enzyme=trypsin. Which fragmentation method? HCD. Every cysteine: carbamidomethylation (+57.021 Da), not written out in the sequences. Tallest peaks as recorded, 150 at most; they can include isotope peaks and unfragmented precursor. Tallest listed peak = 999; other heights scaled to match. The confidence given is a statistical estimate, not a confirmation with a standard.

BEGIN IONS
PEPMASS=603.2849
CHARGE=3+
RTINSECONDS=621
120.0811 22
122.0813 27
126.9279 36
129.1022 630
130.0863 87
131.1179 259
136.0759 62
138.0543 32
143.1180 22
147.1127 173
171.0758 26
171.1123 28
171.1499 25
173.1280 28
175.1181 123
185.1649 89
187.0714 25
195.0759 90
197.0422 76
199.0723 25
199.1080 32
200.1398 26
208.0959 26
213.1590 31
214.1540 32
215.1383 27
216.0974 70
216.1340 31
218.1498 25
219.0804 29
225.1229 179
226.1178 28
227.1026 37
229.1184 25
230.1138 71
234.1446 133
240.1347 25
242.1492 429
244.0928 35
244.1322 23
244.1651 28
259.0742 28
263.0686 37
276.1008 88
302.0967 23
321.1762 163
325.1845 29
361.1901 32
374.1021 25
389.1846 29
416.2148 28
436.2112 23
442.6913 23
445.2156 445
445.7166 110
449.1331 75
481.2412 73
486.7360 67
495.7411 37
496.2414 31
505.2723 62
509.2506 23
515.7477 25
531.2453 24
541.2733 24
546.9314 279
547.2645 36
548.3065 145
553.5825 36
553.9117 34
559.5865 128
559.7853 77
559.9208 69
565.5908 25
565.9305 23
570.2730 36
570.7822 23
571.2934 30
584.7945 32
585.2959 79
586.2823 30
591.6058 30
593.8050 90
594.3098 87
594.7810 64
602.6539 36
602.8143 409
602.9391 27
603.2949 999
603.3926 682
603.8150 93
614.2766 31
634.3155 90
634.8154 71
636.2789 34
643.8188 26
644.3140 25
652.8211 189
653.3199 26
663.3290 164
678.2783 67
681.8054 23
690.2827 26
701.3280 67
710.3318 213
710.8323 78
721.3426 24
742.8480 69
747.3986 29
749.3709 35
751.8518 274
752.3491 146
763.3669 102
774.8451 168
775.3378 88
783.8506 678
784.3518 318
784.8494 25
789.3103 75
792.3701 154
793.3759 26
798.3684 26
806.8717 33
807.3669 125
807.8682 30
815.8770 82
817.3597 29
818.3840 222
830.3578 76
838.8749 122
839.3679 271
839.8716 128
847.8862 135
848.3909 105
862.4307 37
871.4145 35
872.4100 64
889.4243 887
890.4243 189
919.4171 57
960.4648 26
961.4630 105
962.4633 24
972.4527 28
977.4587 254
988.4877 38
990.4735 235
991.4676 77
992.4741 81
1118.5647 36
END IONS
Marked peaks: 129.10 y1-H2O | 130.09 y1-NH3 | 147.11 y1 | 171.11 internal TP-CO | 187.07 internal GE | 199.11 internal TP | 214.15 a2 | 216.13 y2-H2O | 225.12 b2-NH3 | 227.10 internal PE | 234.14 y2 | 242.15 b2 | 263.07 internal M[+15.9949]D | 276.10 internal QM[+15.9949] | 302.10 internal DGE | 321.18 y3 | 325.18 b3-CH4SO | 361.19 a3 | 389.18 b3 | 416.21 internal GEKT | 436.21 y8-H2O++ | 445.22 y8++ | 445.72 y8++ isotope | 449.13 internal M[+15.9949]DGE | 486.74 y9-H2O++ | 495.74 y9++ | 496.24 y9++ isotope | 548.31 y5 | 559.79 y10++ | 565.59 y15+++ | 565.93 y15+++ isotope | 643.82 y12-H2O++ | 652.82 y12++ | 653.32 y12++ isotope | 663.33 y6 | 701.33 y13-H2O++ | 710.33 y13++ | 710.83 y13++ isotope | 751.85 y14-CH4SO++ | 752.35 y14-CH4SO++ isotope | 774.85 y14-H2O++ | 783.85 y14++ | 784.35 y14++ isotope | 784.85 y14++ 2nd isotope | 792.37 y7 | 793.38 y7 isotope | 815.88 y15-CH4SO++ | 838.87 y15-H2O++ | 839.37 y15-NH3++ | 839.87 y15-NH3++ isotope | 847.89 y15++ | 848.39 y15++ isotope | 871.41 y8-H2O | 889.42 y8 | 890.42 y8 isotope | 919.42 b8 | 972.45 y9-H2O | 990.47 y9 | 1118.56 y10
Leading candidate: IQM[+15.9949]DGEKTPEDNLSSK, 99%
Elemental formula: C73H122N20O31S | Calculated mass: 1806.8306 Da | Precursor error: +1.3 ppm | Cleavages seen: 13 of 15 | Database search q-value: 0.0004 | Neutral mass: 1806.833 Da